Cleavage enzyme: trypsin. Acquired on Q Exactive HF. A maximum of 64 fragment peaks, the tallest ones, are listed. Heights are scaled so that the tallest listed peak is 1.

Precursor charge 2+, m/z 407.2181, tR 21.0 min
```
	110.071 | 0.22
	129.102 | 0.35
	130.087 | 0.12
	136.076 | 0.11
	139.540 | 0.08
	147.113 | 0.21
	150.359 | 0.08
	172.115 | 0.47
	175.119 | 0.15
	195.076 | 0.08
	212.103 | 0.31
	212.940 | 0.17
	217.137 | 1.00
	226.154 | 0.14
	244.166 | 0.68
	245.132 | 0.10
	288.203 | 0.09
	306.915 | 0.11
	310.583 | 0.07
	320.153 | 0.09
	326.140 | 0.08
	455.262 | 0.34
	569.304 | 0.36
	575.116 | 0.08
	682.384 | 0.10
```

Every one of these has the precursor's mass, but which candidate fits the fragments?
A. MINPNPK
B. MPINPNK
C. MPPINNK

A fits best. The b and y ion matches total 6 for A, 2 for B and 2 for C.

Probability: 99%
Peak identities: 129.102: y1-H2O+, 130.087: y1-NH3+, 147.113: y1+, 212.103: internal NP, 217.137: a2+, 226.154: y2-H2O+, 244.166: y2+, 245.132: b2+, 455.262: y4+, 569.304: y5+, 682.384: y6+